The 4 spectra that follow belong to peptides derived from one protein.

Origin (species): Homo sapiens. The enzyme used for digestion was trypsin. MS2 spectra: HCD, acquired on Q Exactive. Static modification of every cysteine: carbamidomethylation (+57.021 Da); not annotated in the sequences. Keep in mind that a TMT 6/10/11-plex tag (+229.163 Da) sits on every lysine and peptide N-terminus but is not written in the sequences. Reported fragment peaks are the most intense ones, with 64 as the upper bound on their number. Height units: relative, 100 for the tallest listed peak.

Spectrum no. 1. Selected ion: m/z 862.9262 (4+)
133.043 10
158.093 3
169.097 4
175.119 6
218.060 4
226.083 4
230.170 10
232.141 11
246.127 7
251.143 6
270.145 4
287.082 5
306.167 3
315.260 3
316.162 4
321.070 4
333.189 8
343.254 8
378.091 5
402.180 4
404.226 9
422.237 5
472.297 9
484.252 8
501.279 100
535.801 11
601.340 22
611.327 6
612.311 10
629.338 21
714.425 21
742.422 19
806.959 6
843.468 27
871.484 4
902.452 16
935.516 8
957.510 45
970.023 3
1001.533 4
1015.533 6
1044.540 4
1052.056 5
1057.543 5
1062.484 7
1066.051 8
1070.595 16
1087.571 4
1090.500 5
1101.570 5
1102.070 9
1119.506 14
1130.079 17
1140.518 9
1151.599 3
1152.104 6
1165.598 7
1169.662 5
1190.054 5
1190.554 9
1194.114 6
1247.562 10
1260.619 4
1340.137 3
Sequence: LEELENLVSSLREQCTAGAGCCLQPATGR, 0.99
Assigned peaks:
133.04	imm. C(cam)
158.09	y1-NH3
169.10	int. PA
175.12	y1
218.06	int. GC
230.17	intact tag
232.14	y2
251.14	y5++
270.15	int. PAT
306.17	y6-H2O++
315.26	a1
316.16	y3-NH3
321.07	int. CC
333.19	y3
343.25	b1
378.09	int. GCC
402.18	int. CLQ
404.23	y4
472.30	b2
484.25	y5-NH3
501.28	y5
601.34	b3
611.33	y6-H2O
612.31	y6-NH3
629.34	y6
714.43	b4
742.42	y7
806.96	b12++
843.47	b5
871.48	b13++
902.45	y8
935.52	b14++
957.51	b6
1015.53	b15++
1057.54	b16-NH3++
1062.48	y9
1066.05	b16++
1070.60	b7
1101.57	b17++
1102.07	b17++ isotope
1119.51	y10
1130.08	b18++
1140.52	y21++
1165.60	b19++
1169.66	b8
1190.05	y22++
1190.55	y22++ isotope
1194.11	b20++
1247.56	y12

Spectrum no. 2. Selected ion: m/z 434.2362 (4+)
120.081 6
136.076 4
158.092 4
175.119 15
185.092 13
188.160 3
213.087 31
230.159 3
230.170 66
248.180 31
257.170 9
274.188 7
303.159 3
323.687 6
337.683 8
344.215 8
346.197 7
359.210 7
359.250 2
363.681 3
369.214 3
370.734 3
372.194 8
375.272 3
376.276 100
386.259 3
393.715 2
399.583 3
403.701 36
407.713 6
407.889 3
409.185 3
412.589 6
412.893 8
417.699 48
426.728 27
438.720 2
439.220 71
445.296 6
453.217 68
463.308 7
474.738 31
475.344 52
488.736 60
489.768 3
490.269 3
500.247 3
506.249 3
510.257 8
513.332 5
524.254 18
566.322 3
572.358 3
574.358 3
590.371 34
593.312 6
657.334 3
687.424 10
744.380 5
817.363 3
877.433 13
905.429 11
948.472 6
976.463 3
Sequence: RACGCAAAPDVK, 0.99
Assigned peaks:
185.09	int. PD-CO
213.09	int. PD
230.17	intact tag
337.68	b4++
344.22	y4++
359.25	y1-NH3
376.28	y1
409.19	b5-NH3++
417.70	b5++
453.22	b6++
475.34	y2
488.74	b7++
524.25	b8++
572.36	y3-H2O
590.37	y3
657.33	b4-NH3
687.42	y4
817.36	b5-NH3
877.43	a6
905.43	b6
948.47	a7
976.46	b7

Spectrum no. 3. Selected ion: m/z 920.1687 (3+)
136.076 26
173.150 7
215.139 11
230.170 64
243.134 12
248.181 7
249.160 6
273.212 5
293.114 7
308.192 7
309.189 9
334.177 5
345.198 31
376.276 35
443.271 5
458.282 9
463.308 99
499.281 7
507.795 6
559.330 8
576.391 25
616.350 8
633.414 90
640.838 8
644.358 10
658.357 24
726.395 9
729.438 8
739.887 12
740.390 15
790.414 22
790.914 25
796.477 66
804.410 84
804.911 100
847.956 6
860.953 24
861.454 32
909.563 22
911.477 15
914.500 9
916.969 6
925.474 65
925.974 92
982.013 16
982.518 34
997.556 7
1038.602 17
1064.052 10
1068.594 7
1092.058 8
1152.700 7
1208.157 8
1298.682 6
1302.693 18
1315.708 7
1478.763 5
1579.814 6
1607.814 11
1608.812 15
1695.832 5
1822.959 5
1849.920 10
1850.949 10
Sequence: DITGLREATEYEIELYGISK, 0.99
Assigned peaks:
136.08	imm. Y
215.14	int. IT
230.17	intact tag
243.13	int. EI
293.11	int. EY
334.18	int. LYG
345.20	b1
376.28	y1
443.27	b6++
458.28	b2
463.31	y2
499.28	b7-NH3++
507.80	b7++
559.33	b3
576.39	y3
616.35	b4
633.41	y4
658.36	b10++
729.44	b5
739.89	b11++
740.39	b11++ isotope
796.48	y5
804.41	b12++
804.91	b12++ isotope
860.95	b13++
861.45	b13++ isotope
909.56	y6
914.50	prec-NH3+++
925.47	b14++
925.97	b14++ isotope
982.01	b15++
982.52	b15++ isotope
997.56	b7-NH3
1038.60	y7
1068.59	b8-NH3
1092.06	b17++
1298.68	b10-NH3
1315.71	b10
1478.76	b11
1579.81	a12
1607.81	b12
1608.81	b12 isotope

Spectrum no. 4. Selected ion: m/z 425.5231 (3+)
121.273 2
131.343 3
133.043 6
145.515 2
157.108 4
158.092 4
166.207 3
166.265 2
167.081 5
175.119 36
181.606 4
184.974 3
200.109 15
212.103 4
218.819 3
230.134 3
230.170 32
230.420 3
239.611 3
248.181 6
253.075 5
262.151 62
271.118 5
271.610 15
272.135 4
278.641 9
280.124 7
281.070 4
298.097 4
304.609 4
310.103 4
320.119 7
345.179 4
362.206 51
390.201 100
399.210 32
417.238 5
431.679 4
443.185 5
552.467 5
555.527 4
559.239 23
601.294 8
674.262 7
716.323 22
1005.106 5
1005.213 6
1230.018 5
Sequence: CPNDCHSR, 0.99
Assigned peaks:
133.04	imm. C(cam)
157.11	y1-H2O
158.09	y1-NH3
175.12	y1
200.11	y3++
212.10	int. PN
230.17	intact tag
262.15	y2
271.12	y4-H2O++
271.61	y4-NH3++
280.12	y4++
298.10	int. CH
362.21	a1
390.20	b1
399.21	y3
443.19	y7++
559.24	y4
601.29	b3
674.26	y5
716.32	b4

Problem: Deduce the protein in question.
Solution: Tenascin (TNC, P24821).